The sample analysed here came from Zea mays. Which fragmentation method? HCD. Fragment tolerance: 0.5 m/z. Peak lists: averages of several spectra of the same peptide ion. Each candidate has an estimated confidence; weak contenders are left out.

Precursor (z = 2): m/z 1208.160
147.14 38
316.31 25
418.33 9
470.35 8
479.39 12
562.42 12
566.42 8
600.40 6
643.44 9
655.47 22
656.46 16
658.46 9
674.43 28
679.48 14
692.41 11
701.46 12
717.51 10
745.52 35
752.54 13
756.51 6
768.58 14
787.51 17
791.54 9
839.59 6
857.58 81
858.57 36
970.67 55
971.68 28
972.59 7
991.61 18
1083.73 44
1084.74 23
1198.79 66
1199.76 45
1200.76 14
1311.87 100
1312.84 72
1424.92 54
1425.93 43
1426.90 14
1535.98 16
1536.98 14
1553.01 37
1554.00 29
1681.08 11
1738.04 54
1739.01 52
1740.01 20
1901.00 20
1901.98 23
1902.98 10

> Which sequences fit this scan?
{"TVVSQYGQQILDLLLAETQPAK": "99%"}

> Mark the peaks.
  147.14 y1
  655.47 y6-H2O
  717.51 b7-H2O
  839.59 y8-H2O
  857.58 y8
  858.57 y8 isotope
  970.67 y9
  971.68 y9 isotope
  991.61 b9
  1083.73 y10
  1084.74 y10 isotope
  1198.79 y11
  1311.87 y12
  1312.84 y12 isotope
  1424.92 y13
  1425.93 y13 isotope
  1535.98 y14-NH3
  1536.98 y14-NH3 isotope
  1553.01 y14
  1554.00 y14 isotope
  1681.08 y15
  1738.04 y16
  1739.01 y16 isotope
  1901.00 y17
  1901.98 y17 isotope